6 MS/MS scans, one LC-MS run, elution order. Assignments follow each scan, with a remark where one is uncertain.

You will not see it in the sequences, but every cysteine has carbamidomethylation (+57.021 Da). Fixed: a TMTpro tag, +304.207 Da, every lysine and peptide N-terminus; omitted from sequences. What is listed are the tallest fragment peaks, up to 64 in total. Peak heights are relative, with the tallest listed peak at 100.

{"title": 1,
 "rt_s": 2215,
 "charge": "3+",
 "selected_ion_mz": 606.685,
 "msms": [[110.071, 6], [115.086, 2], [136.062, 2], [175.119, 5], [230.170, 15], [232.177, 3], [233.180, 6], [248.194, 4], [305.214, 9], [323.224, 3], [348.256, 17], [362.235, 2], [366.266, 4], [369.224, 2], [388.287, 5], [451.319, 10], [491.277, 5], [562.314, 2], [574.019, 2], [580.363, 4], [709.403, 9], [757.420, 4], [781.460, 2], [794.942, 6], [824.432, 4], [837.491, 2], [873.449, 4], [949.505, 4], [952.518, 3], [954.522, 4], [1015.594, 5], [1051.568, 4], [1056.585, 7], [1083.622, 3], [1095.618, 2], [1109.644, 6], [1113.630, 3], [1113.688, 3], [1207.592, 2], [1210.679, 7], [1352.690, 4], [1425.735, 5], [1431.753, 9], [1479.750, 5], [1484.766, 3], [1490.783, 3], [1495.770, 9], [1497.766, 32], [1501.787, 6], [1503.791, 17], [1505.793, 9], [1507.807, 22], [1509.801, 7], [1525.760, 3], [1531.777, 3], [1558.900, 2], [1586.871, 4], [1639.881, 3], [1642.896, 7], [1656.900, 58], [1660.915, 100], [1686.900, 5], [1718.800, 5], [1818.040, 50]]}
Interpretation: GEAKDEEK 90%
Elemental formula: C60[13C]21H135N13[15N]6O26; Theoretical neutral mass: 1817.0352 Da; Backbone bonds with an ion: 7 of 7; Protein match: KH domain-containing, RNA-binding, signal transduction-associated protein 3 (Khdrbs3, Q9JLP1); Protein positions: 37-44; Observed mass: 1817.033 Da
Fragment annotation:
| m/z | ion |
|---|---|
| 305.214 | whole tag |
| 362.235 | b_1 |
| 451.319 | y_1 |
| 491.277 | b_2 |
| 562.314 | b_3 |
| 580.363 | y_2 |
| 709.403 | y_3 |
| 824.432 | y_4 |
| 1109.644 | b_5 |
| 1818.040 | parent |

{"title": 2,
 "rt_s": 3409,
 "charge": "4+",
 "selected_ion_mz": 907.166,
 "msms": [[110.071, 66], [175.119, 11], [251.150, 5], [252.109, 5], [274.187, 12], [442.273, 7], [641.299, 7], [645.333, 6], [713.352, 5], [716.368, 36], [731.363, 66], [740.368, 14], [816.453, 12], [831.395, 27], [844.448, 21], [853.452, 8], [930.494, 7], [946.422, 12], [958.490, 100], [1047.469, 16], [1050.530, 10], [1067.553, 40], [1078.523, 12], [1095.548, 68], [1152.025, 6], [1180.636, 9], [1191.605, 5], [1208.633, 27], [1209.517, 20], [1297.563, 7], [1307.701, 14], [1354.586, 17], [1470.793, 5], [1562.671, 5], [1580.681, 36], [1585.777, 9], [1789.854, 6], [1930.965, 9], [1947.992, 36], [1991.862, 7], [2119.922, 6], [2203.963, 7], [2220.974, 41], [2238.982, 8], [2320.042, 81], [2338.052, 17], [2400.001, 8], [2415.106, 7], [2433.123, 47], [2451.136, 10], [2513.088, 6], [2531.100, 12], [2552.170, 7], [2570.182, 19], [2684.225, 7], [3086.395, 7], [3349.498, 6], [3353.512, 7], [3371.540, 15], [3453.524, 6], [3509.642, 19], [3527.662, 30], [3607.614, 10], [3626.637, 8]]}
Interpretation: HSSDINHLVTQGRES[Phospho]PEGSYTDDANQEVR 98%
Elemental formula: C140[13C]7H231N44[15N]2O59P; Theoretical neutral mass: 3624.6403 Da; Backbone bonds with an ion: 17 of 28; Protein match: Formin-binding protein 1-like (Fnbp1l, Q2HWF0); Protein positions: 487-515; Observed mass: 3624.635 Da
Fragment annotation:
| m/z | ion |
|---|---|
| 110.071 | imm(H) |
| 175.119 | y_1 |
| 251.150 | int. HL |
| 252.109 | int. NH |
| 274.187 | y_2 |
| 442.273 | b_1 |
| 645.333 | y_5 |
| 713.352 | b_4-H2O |
| 716.368 | y_6 |
| 731.363 | b_4 |
| 816.453 | a_5 |
| 831.395 | y_7 |
| 844.448 | b_5 |
| 930.494 | a_6 |
| 946.422 | y_8 |
| 958.490 | b_6 |
| 1047.469 | y_9 |
| 1067.553 | a_7 |
| 1078.523 | b_7-NH3 |
| 1095.548 | b_7 |
| 1180.636 | a_8 |
| 1191.605 | b_8-NH3 |
| 1208.633 | b_8 |
| 1209.517 | y_21²⁺ |
| 1297.563 | y_11 |
| 1307.701 | b_9 |
| 1354.586 | y_12 |
| 1562.671 | y_14-H2O |
| 1580.681 | y_14 |
| 1947.992 | b_15-H3PO4 |
| 1991.862 | y_18-H3PO4 |
| 2119.922 | y_19-H3PO4 |
| 2220.974 | y_20-H3PO4 |
| 2320.042 | y_21-H3PO4 |
| 2400.001 | y_21-H2O |
| 2433.123 | y_22-H3PO4 |
| 2513.088 | y_22-H2O |
| 2531.100 | y_22 |
| 2570.182 | y_23-H3PO4 |
| 2684.225 | y_24-H3PO4 |
| 3086.395 | y_28-H3PO4 |

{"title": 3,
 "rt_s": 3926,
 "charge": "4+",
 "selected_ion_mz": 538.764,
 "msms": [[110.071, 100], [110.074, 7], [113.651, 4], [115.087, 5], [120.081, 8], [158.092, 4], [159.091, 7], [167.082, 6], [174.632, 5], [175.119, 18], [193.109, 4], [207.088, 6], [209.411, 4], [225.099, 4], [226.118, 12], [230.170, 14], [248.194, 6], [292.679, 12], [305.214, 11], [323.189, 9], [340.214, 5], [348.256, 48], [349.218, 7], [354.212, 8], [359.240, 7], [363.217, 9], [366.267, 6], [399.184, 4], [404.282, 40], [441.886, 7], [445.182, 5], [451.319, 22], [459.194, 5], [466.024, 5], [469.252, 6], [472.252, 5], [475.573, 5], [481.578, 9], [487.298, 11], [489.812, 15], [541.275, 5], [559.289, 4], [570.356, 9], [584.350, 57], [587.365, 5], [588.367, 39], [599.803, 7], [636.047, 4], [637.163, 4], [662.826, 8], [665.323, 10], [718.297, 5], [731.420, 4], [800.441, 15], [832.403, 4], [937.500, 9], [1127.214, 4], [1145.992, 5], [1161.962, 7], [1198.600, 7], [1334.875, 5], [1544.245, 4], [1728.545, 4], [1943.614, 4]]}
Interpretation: VPSHMSSSHS[Phospho]FPQLAR 99%
Elemental formula: C84[13C]7H144N25[15N]2O29PS; Theoretical neutral mass: 2151.0257 Da; Backbone bonds with an ion: 10 of 15; Protein match: Angiomotin-like protein 2 (Amotl2, G3V735); Protein positions: 174-189; Observed mass: 2151.027 Da
Fragment annotation:
| m/z | ion |
|---|---|
| 110.071 | imm(H) |
| 120.081 | imm(F) |
| 158.092 | y_1-NH3 |
| 175.119 | y_1 |
| 207.088 | int. SH-H2O |
| 225.099 | int. SH |
| 226.118 | int. PQ |
| 292.679 | y_5²⁺ |
| 305.214 | whole tag |
| 354.212 | b_4-H2O²⁺ |
| 359.240 | y_3 |
| 363.217 | b_4²⁺ |
| 404.282 | b_1 |
| 469.252 | y_8-H3PO4²⁺ |
| 472.252 | b_6²⁺ |
| 487.298 | y_4 |
| 559.289 | b_8²⁺ |
| 570.356 | b_3-H2O |
| 584.350 | y_5 |
| 588.367 | b_3 |
| 599.803 | y_11-H3PO4²⁺ |
| 665.323 | y_12-H3PO4²⁺ |
| 731.420 | y_6 |
| 800.441 | y_7-H3PO4 |
| 937.500 | y_8-H3PO4 |
| 1198.600 | y_11-H3PO4 |

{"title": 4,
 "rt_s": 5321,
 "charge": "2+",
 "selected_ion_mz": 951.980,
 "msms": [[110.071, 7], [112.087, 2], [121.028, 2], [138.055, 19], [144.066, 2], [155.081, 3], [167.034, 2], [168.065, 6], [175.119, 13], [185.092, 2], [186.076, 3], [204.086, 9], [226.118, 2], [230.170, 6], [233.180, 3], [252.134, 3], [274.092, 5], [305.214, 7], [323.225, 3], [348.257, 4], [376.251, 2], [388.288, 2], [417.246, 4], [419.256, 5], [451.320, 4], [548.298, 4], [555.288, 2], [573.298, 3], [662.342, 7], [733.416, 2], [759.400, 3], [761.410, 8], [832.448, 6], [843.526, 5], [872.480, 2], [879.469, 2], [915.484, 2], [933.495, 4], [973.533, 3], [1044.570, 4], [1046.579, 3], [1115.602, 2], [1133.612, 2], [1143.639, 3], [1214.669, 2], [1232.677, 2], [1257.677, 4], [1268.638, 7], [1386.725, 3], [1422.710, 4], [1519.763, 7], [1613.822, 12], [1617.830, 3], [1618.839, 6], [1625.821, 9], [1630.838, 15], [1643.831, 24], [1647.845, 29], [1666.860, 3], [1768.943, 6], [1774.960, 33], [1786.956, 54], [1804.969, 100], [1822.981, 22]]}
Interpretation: NENVATLSVSS[Phospho]LER 65%; NENVATLSVS[Phospho]SLER 35%
Observed mass: 1901.945 Da
Fragment annotation (top candidate):
| m/z | ion |
|---|---|
| 112.087 | imm(R-NH3) |
| 175.119 | y_1 |
| 305.214 | whole tag |
| 417.246 | y_3 |
| 419.256 | b_1 |
| 548.298 | b_2 |
| 573.298 | y_5-H3PO4 |
| 662.342 | b_3 |
| 733.416 | a_4 |
| 759.400 | y_7-H3PO4 |
| 761.410 | b_4 |
| 832.448 | b_5 |
| 872.480 | y_8-H3PO4 |
| 915.484 | b_6-H2O |
| 933.495 | b_6 |
| 973.533 | y_9-H3PO4 |
| 1044.570 | y_10-H3PO4 |
| 1046.579 | b_7 |
| 1115.602 | b_8-H2O |
| 1133.612 | b_8 |
| 1143.639 | y_11-H3PO4 |
| 1214.669 | b_9-H2O |
| 1232.677 | b_9 |
| 1257.677 | y_12-H3PO4 |
| 1386.725 | y_13-H3PO4 |

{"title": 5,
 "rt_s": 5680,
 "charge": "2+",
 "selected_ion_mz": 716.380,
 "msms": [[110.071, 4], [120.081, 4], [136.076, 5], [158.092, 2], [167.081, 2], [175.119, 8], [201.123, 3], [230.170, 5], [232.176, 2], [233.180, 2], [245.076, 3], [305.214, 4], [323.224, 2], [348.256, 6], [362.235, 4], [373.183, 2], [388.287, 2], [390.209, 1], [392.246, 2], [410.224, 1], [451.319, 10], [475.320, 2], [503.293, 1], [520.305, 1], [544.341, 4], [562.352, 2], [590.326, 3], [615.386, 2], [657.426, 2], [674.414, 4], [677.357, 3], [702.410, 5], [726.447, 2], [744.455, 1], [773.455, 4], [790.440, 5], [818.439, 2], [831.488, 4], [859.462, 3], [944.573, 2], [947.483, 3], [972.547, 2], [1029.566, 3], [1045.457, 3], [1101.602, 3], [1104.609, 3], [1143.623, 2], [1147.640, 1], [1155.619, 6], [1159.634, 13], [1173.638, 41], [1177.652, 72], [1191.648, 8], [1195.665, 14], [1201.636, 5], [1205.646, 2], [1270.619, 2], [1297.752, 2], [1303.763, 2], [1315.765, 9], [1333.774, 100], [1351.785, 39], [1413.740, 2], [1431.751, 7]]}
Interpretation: GLS[Phospho]LSSLGSAR 90%
Elemental formula: C51[13C]7H104N15[15N]2O22P; Theoretical neutral mass: 1430.7455 Da; Backbone bonds with an ion: 8 of 10; Protein match: RCG36585, isoform CRA_d (Fam131a, A6JS87); Protein positions: 46-56; Observed mass: 1430.745 Da
Fragment annotation:
| m/z | ion |
|---|---|
| 158.092 | y_1-NH3 |
| 175.119 | y_1 |
| 305.214 | whole tag |
| 362.235 | b_1 |
| 373.183 | y_4-NH3 |
| 390.209 | y_4 |
| 475.320 | b_2 |
| 503.293 | y_5 |
| 544.341 | b_3-H3PO4 |
| 590.326 | y_6 |
| 657.426 | b_4-H3PO4 |
| 677.357 | y_7 |
| 744.455 | b_5-H3PO4 |
| 790.440 | y_8 |
| 831.488 | b_6-H3PO4 |
| 859.462 | y_9-H3PO4 |
| 944.573 | b_7-H3PO4 |
| 972.547 | y_10-H3PO4 |
| 1431.751 | parent |

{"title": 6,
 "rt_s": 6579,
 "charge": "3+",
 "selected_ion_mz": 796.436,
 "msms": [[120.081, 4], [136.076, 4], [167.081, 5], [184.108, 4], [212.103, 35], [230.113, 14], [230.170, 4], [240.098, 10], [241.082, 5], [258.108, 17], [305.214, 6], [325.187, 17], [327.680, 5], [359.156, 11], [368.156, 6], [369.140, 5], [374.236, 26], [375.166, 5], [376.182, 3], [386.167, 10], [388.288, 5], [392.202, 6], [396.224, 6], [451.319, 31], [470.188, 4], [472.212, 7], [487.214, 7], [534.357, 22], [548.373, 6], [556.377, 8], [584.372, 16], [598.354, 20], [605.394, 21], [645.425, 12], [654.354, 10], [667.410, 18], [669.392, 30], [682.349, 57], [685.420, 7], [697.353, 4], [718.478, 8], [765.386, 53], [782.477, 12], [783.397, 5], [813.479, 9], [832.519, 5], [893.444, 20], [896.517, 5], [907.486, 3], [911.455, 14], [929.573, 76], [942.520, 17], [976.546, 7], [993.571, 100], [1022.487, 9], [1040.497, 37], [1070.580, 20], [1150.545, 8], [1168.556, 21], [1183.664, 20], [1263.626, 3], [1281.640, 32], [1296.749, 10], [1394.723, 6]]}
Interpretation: S[Phospho]PLTQEQLIPNLAM[Oxidation]K 99%
Elemental formula: C90[13C]14H178N21[15N]4O33PS; Theoretical neutral mass: 2386.2828 Da; Backbone bonds with an ion: 13 of 14; Protein match: E3 ubiquitin-protein ligase CHIP (Stub1, A6HD62); Protein positions: 274-288; Observed mass: 2386.286 Da
Fragment annotation:
| m/z | ion |
|---|---|
| 184.108 | int. PN-CO |
| 212.103 | int. PN |
| 230.113 | int. TQ |
| 240.098 | int. QE-H2O |
| 258.108 | int. QE |
| 305.214 | whole tag |
| 325.187 | int. IPN |
| 359.156 | int. TQE |
| 368.156 | int. QEQ-H2O |
| 386.167 | int. QEQ |
| 396.224 | int. PNLA |
| 451.319 | y_1 |
| 472.212 | b_1 |
| 487.214 | int. TQEQ |
| 534.357 | y_2-CH4SO |
| 584.372 | b_3-H3PO4 |
| 598.354 | y_2 |
| 605.394 | y_3-CH4SO |
| 654.354 | a_3 |
| 669.392 | y_3 |
| 682.349 | b_3 |
| 685.420 | b_4-H3PO4 |
| 697.353 | int. PLTQEQ |
| 718.478 | y_4-CH4SO |
| 765.386 | b_4-H2O |
| 782.477 | y_4 |
| 783.397 | b_4 |
| 813.479 | b_5-H3PO4 |
| 832.519 | y_5-CH4SO |
| 893.444 | b_5-H2O |
| 896.517 | y_5 |
| 911.455 | b_5 |
| 929.573 | y_6-CH4SO |
| 942.520 | b_6-H3PO4 |
| 976.546 | y_6-NH3 |
| 993.571 | y_6 |
| 1022.487 | b_6-H2O |
| 1040.497 | b_6 |
| 1070.580 | b_7-H3PO4 |
| 1150.545 | b_7-H2O |
| 1168.556 | b_7 |
| 1183.664 | b_8-H3PO4 |
| 1263.626 | b_8-H2O |
| 1281.640 | b_8 |
| 1296.749 | b_9-H3PO4 |
| 1394.723 | b_9 |

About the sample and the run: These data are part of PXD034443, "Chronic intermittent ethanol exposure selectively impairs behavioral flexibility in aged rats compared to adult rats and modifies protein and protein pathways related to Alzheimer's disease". This sample is of Rattus norvegicus origin. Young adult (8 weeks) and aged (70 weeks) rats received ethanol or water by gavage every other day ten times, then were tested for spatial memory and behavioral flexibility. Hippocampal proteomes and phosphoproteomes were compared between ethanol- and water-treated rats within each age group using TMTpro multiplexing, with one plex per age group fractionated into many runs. The protease used was trypsin. The spectra were recorded on Q Exactive HF.